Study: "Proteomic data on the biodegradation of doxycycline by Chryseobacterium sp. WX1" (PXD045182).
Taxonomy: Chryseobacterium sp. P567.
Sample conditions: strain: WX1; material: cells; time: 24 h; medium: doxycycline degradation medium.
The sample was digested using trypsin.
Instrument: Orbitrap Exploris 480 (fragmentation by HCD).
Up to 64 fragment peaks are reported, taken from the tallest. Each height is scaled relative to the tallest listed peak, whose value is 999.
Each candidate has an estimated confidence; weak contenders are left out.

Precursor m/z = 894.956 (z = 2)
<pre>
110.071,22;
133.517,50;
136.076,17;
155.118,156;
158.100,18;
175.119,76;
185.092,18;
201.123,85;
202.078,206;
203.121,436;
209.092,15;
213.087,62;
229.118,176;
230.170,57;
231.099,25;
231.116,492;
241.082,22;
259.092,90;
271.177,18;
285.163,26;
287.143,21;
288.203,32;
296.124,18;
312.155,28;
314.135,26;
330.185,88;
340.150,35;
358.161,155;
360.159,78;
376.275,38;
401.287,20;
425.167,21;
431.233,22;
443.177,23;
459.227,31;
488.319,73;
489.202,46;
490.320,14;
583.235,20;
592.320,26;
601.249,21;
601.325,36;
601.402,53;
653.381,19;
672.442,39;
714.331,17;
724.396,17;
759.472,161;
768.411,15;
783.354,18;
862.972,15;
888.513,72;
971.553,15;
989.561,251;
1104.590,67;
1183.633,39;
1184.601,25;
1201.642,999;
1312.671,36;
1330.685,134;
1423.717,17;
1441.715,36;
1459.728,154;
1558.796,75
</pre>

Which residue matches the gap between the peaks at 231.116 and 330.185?
The match is valine (V): gap 99.069, residue mass 99.068.

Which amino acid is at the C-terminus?
R (arginine).

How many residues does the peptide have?
Its length is 16 residues.

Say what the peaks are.
y1 +R (175.119), y2 +L (288.203), y3 +I (401.287), y4 +S (488.319), y5 +I (601.402), y6 +A (672.442), y7 +S (759.472), y8 +E (888.513), y9 +T (989.561), y10 +D (1104.590), y11 +P (1201.642), y11++ (601.325), y12 +E (1330.685), y13 +E (1459.728), y14 +V (1558.796), b2 +VM (231.116), b3 +V (330.185), b4 +E (459.227), y2-NH3 (271.177), y9-H2O (971.553), y11-H2O (1183.633), y11-H2O++ (592.320), y12-H2O (1312.671), y13-H2O (1441.715), a2 (203.121), a4 (431.233), internal-PD-CO (185.092), internal-IS (201.123), internal-PD (213.087), internal-VE (229.118), internal-TE (231.099), internal-EE-H2O (241.082), internal-EE (259.092), internal-PDT-H2O (296.124), internal-PDT (314.135), internal-VEE-H2O (340.150), internal-VEE (358.161), internal-MVE (360.159), internal-EPDT (443.177), internal-MVEE (489.202), internal-PDTESA (601.249)

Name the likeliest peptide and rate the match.
VMVEEPDTESAISILR
Assignment confidence: 0.99

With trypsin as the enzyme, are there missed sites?
No, none.

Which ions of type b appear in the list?
b2, b3 and b4.